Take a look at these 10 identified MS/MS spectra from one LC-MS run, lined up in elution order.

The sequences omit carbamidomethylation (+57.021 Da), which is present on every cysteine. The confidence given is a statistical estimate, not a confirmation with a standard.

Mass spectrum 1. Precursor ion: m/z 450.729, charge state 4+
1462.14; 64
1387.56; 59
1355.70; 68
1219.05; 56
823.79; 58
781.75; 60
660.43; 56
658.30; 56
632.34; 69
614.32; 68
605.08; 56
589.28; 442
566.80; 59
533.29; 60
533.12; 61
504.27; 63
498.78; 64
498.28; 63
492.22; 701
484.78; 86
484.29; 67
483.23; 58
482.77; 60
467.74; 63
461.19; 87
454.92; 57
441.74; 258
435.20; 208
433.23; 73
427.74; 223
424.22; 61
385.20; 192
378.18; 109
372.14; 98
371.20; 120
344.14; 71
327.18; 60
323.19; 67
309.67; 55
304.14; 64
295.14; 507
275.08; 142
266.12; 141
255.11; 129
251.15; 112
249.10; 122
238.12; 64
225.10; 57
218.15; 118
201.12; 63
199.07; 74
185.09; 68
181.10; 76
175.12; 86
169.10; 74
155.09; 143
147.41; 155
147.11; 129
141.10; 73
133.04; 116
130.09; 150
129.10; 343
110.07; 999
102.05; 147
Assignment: HQKTHHLLSEPGGCAK
ID confidence: very strong, 99%
PTMs: only the fixed ones; Calculated mass: 1798.8897 Da; Explained intensity: 64%
Marked peaks: imm(E) at 102.05; imm(H) at 110.07; y1-H2O at 129.10; y1-NH3 at 130.09; imm(C(cam)) at 133.04; y1 at 147.11; y2-NH3 at 201.12; y2 at 218.15; b2-NH3 at 249.10; internal HL at 251.15; b2 at 266.12; internal GGC at 275.08; y6^2+ at 295.14; internal PGGC at 372.14; y3 at 378.18; b6^2+ at 385.20; y4 at 435.20; b7^2+ at 441.74; y5 at 492.22; b8^2+ at 498.28; b8^2+ isotope at 498.78; internal KTHH at 504.27; y6 at 589.28; b5-H2O at 614.32

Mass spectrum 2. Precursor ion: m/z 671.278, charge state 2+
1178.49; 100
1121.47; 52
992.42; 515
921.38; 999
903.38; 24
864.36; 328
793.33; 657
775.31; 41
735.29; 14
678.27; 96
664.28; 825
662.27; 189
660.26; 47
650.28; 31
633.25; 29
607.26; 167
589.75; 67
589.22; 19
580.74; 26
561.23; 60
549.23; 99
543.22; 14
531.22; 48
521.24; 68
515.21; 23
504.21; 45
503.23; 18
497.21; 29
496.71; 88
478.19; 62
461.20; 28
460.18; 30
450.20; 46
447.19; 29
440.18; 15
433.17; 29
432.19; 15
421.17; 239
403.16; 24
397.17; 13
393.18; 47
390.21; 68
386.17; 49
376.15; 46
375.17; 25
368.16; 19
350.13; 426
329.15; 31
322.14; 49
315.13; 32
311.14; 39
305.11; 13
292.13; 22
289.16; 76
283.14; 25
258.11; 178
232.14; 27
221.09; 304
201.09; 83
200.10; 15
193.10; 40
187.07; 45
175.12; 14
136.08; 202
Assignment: YGEAGAEGGCTGGR
ID confidence: very strong, 99%
PTMs: only the fixed ones; Calculated mass: 1340.5415 Da; Explained intensity: 93%
Marked peaks: imm(Y) at 136.08; y1 at 175.12; internal GE at 187.07; a2 at 193.10; internal AGA at 200.10; internal EA at 201.09; b2 at 221.09; y2 at 232.14; internal GEA at 258.11; y3 at 289.16; internal GEAG at 315.13; a3 at 322.14; internal EAGA at 329.15; b3 at 350.13; y4 at 390.21; a4 at 393.18; y8^2+ at 397.17; b4-H2O at 403.16; b4 at 421.17; a5 at 450.20; b5-H2O at 460.18; y10^2+ at 461.20; b5 at 478.19; y11^2+ at 496.71; a6 at 521.24; b6-H2O at 531.22; b6 at 549.23; y12^2+ at 561.23; y13-H2O^2+ at 580.74; y13^2+ at 589.75; y6 at 607.26; a7 at 650.28; b7-H2O at 660.26; precursor-H2O^2+ at 662.27; y7 at 664.28; b7 at 678.27; b8 at 735.29; y8-H2O at 775.31; y8 at 793.33; y9 at 864.36; y10-H2O at 903.38; y10 at 921.38; y11 at 992.42; y12 at 1121.47; y13 at 1178.49

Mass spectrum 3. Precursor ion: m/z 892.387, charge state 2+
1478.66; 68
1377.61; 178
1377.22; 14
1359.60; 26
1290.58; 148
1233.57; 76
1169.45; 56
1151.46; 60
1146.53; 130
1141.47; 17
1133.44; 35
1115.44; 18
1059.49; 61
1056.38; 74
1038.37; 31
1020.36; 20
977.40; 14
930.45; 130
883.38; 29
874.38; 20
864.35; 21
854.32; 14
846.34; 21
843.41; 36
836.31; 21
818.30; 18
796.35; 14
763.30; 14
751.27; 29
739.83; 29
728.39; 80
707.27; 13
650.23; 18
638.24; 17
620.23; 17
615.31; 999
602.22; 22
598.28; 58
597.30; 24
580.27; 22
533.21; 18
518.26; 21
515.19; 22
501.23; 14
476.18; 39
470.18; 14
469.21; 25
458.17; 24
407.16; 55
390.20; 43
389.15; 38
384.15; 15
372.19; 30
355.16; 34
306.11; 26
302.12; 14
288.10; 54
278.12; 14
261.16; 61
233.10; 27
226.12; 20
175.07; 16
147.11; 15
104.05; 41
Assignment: SSMTSGSSESDIPQENK
ID confidence: very strong, 99%
PTMs: none; Calculated mass: 1782.7578 Da; Explained intensity: 89%
Marked peaks: imm(M) at 104.05; y1 at 147.11; b2 at 175.07; internal PQ at 226.12; internal MT at 233.10; y2 at 261.16; a3 at 278.12; b3-H2O at 288.10; b3 at 306.11; internal PQE at 355.16; y3-H2O at 372.19; b4-H2O at 389.15; y3 at 390.20; b4 at 407.16; internal PQEN at 469.21; b5-H2O at 476.18; y4-NH3 at 501.23; y4 at 518.26; b6-H2O at 533.21; y5-H2O at 597.30; y5-NH3 at 598.28; y5 at 615.31; b7-H2O at 620.23; b7 at 638.24; b8-H2O at 707.27; y6 at 728.39; y14^2+ at 739.83; y15-H2O^2+ at 796.35; b9-H2O at 836.31; y7 at 843.41; b9 at 854.32; precursor-H2O^2+ at 883.38; y8 at 930.45; b11-H2O at 1038.37; b11 at 1056.38; y9 at 1059.49; a12 at 1141.47; y10 at 1146.53; b12-H2O at 1151.46; b12 at 1169.45; y11 at 1233.57; y12 at 1290.58; y13-H2O at 1359.60; y13 at 1377.61; y14 at 1478.66

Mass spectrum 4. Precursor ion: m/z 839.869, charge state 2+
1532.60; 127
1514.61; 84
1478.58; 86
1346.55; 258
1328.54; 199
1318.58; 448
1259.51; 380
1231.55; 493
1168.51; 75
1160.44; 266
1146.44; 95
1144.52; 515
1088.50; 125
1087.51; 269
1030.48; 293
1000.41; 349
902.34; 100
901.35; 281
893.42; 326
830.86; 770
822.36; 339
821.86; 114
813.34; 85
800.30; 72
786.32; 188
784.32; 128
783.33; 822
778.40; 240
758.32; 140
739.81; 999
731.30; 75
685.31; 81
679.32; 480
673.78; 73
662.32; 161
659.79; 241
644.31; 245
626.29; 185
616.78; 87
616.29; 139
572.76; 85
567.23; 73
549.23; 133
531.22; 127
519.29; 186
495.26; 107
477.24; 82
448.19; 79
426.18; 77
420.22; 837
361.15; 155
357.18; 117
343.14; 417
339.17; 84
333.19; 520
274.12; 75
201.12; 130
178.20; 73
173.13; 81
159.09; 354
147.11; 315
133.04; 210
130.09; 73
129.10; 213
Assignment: LSCSSGGHDVCVSWK
ID confidence: very strong, 99%
PTMs: only the fixed ones; Calculated mass: 1677.7239 Da; Explained intensity: 80%
Marked peaks: y1-H2O at 129.10; y1-NH3 at 130.09; imm(C(cam)) at 133.04; y1 at 147.11; imm(W) at 159.09; a2 at 173.13; b2 at 201.12; internal SW at 274.12; y2 at 333.19; b3-H2O at 343.14; b3 at 361.15; y3 at 420.22; b4 at 448.19; y4 at 519.29; y10^2+ at 572.76; y11^2+ at 616.29; y12^2+ at 659.79; b13^2+ at 673.78; y5 at 679.32; y13-NH3^2+ at 731.30; y13^2+ at 739.81; a8 at 758.32; y6 at 778.40; y14^2+ at 783.33; b8 at 786.32; precursor-H2O^2+ at 830.86; y7 at 893.42; b9 at 901.35; b10 at 1000.41; y8 at 1030.48; y9 at 1087.51; y10 at 1144.52; b11 at 1160.44; y11 at 1231.55; b12 at 1259.51; y12 at 1318.58; b13-H2O at 1328.54; b13 at 1346.55; b14-H2O at 1514.61

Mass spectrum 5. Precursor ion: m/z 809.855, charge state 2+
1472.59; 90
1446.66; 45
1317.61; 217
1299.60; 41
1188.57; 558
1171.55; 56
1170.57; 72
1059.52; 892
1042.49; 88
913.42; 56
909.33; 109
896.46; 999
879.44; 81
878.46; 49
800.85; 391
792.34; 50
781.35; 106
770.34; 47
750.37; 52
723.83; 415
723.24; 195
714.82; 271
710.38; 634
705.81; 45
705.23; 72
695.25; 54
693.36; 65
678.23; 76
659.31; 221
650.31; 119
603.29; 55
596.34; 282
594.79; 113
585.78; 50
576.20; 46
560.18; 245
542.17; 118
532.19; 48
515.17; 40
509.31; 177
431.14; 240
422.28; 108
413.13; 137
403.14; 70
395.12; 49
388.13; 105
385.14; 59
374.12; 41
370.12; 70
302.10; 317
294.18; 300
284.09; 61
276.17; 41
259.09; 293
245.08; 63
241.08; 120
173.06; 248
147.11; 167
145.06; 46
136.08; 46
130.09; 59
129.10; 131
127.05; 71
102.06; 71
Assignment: GDEEEYWNSSKFK
ID confidence: very strong, 99%
PTMs: none; Calculated mass: 1617.6947 Da; Explained intensity: 92%
Marked peaks: imm(E) at 102.06; y1-H2O at 129.10; y1-NH3 at 130.09; imm(Y) at 136.08; a2 at 145.06; y1 at 147.11; b2 at 173.06; internal EE-H2O at 241.08; internal DE at 245.08; internal EE at 259.09; y2-H2O at 276.17; b3-H2O at 284.09; y2 at 294.18; b3 at 302.10; internal EEE-H2O at 370.12; internal DEE at 374.12; internal EEE at 388.13; a4 at 403.14; b4-H2O at 413.13; y3 at 422.28; b4 at 431.14; y4 at 509.31; a5 at 532.19; b5-H2O at 542.17; b5 at 560.18; y9-H2O^2+ at 585.78; y9^2+ at 594.79; y5 at 596.34; y10-H2O^2+ at 650.31; y10^2+ at 659.31; y6-NH3 at 693.36; a6 at 695.25; b6-H2O at 705.23; y6 at 710.38; y11-H2O^2+ at 714.82; b6 at 723.24; y11^2+ at 723.83; y12^2+ at 781.35; precursor-H2O^2+ at 800.85; y7-H2O at 878.46; y7-NH3 at 879.44; y7 at 896.46; b7 at 909.33; y8 at 1059.52; y9-NH3 at 1171.55; y9 at 1188.57; y10-H2O at 1299.60; y10 at 1317.61; y11 at 1446.66; b12 at 1472.59

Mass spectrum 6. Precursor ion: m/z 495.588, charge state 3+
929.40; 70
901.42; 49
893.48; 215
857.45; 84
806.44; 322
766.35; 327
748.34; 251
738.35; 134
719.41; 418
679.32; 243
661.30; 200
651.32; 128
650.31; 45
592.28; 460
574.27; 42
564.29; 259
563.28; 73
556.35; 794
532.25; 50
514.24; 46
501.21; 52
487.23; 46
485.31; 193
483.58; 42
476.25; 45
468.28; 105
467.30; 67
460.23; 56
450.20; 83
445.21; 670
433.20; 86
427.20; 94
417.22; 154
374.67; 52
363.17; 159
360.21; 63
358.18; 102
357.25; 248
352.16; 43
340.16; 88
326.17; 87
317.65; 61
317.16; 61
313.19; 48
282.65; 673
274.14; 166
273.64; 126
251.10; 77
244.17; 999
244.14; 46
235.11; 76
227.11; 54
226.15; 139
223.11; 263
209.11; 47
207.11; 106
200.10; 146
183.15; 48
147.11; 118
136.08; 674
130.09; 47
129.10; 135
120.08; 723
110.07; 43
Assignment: SRNSFSSYAQLPK
ID confidence: very strong, 99%
PTMs: none; Calculated mass: 1483.7419 Da; Explained intensity: 83%
Marked peaks: imm(F) at 120.08; y1-H2O at 129.10; y1-NH3 at 130.09; imm(Y) at 136.08; y1 at 147.11; internal AQ at 200.10; internal SF-CO at 207.11; internal SY-CO at 223.11; y2-H2O at 226.15; b2-NH3 at 227.11; internal SF at 235.11; b2 at 244.14; y2 at 244.17; internal SY at 251.10; internal AQL at 313.19; b6^2+ at 340.16; y3 at 357.25; b3 at 358.18; y6^2+ at 360.21; internal YAQ at 363.17; b7-H2O^2+ at 374.67; a4 at 417.22; b4-H2O at 427.20; b4 at 445.21; internal SYAQ at 450.20; y4-H2O at 467.30; y4-NH3 at 468.28; internal YAQL at 476.25; y4 at 485.31; y5 at 556.35; y10^2+ at 564.29; b5-H2O at 574.27; b5 at 592.28; a6 at 651.32; b6-H2O at 661.30; b6 at 679.32; y6 at 719.41; a7 at 738.35; b7-H2O at 748.34; b7 at 766.35; y7 at 806.44; y8 at 893.48; a8 at 901.42; b8 at 929.40

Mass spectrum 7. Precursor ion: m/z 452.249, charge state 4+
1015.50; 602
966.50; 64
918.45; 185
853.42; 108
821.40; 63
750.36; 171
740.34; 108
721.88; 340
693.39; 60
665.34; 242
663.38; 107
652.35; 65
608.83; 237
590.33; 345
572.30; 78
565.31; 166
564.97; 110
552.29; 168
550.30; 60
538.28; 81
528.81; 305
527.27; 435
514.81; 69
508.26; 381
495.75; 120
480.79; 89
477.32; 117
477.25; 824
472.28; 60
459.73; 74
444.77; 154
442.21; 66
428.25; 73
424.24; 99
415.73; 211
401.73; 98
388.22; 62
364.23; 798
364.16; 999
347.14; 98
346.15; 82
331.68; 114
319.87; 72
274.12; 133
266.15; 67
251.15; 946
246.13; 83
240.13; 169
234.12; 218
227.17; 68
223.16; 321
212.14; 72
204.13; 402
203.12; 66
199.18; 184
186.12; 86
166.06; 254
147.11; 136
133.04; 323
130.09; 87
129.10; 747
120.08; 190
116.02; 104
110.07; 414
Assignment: IIHIGEKPPACLLCGK
ID confidence: very strong, 99%
PTMs: only the fixed ones; Calculated mass: 1804.9692 Da; Explained intensity: 80%
Marked peaks: imm(H) at 110.07; y1-H2O at 129.10; y1-NH3 at 130.09; imm(C(cam)) at 133.04; y1 at 147.11; y2-H2O at 186.12; a2 at 199.18; y2 at 204.13; internal IH-CO at 223.16; b2 at 227.17; internal CL-CO at 246.13; internal IH at 251.15; internal PPA at 266.15; internal CL at 274.12; y3-H2O at 346.15; y3-NH3 at 347.14; y3 at 364.16; b3 at 364.23; internal IGEK at 428.25; internal PACL at 442.21; b8^2+ at 444.77; y8^2+ at 459.73; y4 at 477.25; b4 at 477.32; y9^2+ at 508.26; y14^3+ at 527.27; b10^2+ at 528.81; y15^3+ at 564.97; y15^3+ isotope at 565.31; y10^2+ at 572.30; y5 at 590.33; b11^2+ at 608.83; b6 at 663.38; y12^2+ at 665.34; y13^2+ at 721.88; y6 at 750.36; y7 at 821.40; y8 at 918.45; y9 at 1015.50

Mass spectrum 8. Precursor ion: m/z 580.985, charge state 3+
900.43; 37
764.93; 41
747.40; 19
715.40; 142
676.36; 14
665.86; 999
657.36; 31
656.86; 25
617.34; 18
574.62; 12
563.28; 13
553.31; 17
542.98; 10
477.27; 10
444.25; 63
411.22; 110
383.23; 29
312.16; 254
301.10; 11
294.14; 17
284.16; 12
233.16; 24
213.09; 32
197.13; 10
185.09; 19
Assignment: DPVVPQGTAPLTFSRR
ID confidence: strong, 90%
PTMs: none; Calculated mass: 1739.9319 Da; Explained intensity: 89%
Marked peaks: a2 at 185.09; internal PV at 197.13; b2 at 213.09; a3 at 284.16; b3-H2O at 294.14; b3 at 312.16; a4 at 383.23; b4 at 411.22; y10^2+ at 553.31; y11^2+ at 617.34; y12-H2O^2+ at 656.86; y12-NH3^2+ at 657.36; y12^2+ at 665.86; y13^2+ at 715.40; y14^2+ at 764.93

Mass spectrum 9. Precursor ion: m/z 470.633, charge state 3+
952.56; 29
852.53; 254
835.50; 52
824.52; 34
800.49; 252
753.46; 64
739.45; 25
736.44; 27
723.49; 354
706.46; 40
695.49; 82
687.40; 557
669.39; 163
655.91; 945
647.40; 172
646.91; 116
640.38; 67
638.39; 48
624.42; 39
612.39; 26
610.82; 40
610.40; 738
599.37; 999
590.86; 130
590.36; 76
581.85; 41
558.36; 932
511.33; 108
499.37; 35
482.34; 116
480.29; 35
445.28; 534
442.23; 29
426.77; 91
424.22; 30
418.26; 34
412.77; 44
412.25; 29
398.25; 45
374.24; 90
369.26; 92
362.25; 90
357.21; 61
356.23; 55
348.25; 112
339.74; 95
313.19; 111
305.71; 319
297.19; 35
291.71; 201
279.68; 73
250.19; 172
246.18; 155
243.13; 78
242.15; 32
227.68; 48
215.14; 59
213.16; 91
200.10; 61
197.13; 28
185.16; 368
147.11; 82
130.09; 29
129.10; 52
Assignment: VIRIQLELAQVK
ID confidence: very strong, 99%
PTMs: none; Calculated mass: 1408.8766 Da; Explained intensity: 87%
Marked peaks: y1-H2O at 129.10; y1-NH3 at 130.09; y1 at 147.11; a2 at 185.16; internal AQ at 200.10; b2 at 213.16; internal LE-CO at 215.14; internal IQ at 242.15; internal LE at 243.13; y2 at 246.18; y5^2+ at 279.68; b5-NH3^2+ at 297.19; b5^2+ at 305.71; internal LAQ at 313.19; y3-H2O at 356.23; y3-NH3 at 357.21; b6^2+ at 362.25; b3 at 369.26; y3 at 374.24; internal RIQ at 398.25; internal LAQV at 412.25; b7-NH3^2+ at 418.26; b7^2+ at 426.77; y4 at 445.28; b4 at 482.34; internal IRIQ at 511.33; y5 at 558.36; y10-H2O^2+ at 590.36; y10-NH3^2+ at 590.86; y10^2+ at 599.37; b5 at 610.40; y11-H2O^2+ at 646.91; y11-NH3^2+ at 647.40; y11^2+ at 655.91; y6-H2O at 669.39; y6 at 687.40; a6 at 695.49; b6-NH3 at 706.46; b6 at 723.49; y7 at 800.49; b7-NH3 at 835.50; b7 at 852.53

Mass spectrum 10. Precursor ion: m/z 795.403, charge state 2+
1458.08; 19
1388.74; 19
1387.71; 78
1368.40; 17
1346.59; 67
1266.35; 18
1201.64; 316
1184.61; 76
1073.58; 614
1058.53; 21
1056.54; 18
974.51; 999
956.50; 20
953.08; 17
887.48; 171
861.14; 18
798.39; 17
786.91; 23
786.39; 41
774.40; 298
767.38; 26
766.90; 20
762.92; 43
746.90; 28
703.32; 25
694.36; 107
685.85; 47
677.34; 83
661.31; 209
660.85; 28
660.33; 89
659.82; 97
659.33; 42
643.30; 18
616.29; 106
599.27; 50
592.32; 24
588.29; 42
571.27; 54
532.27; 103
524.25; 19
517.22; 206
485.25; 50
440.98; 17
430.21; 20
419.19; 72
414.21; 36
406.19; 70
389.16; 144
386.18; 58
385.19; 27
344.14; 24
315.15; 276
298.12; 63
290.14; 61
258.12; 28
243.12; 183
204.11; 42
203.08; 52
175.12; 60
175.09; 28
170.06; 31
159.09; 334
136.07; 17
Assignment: MAWQVSLLELEDR
ID confidence: very strong, 99%
PTMs: none; Calculated mass: 1588.7919 Da; Explained intensity: 80%
Marked peaks: imm(W) at 159.09; a2 at 175.09; y1 at 175.12; b2 at 203.08; internal AW at 258.12; y2 at 290.14; internal WQ at 315.15; internal AWQ at 386.18; b3 at 389.16; internal WQV at 414.21; y3 at 419.19; internal AWQV at 485.25; b4 at 517.22; y4 at 532.27; a5 at 588.29; y10-H2O^2+ at 592.32; b5-NH3 at 599.27; b5 at 616.29; y5-H2O at 643.30; y5 at 661.31; y11-NH3^2+ at 685.85; y11^2+ at 694.36; b6 at 703.32; y6 at 774.40; precursor-H2O^2+ at 786.39; b7-H2O at 798.39; y7 at 887.48; y8-H2O at 956.50; y8 at 974.51; y9-NH3 at 1056.54; b9 at 1058.53; y9 at 1073.58; y10-NH3 at 1184.61; y10 at 1201.64; y11 at 1387.71

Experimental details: Conditions of this sample: run type: standard. Fragmentation used: HCD. Sample: chemically synthesised peptides.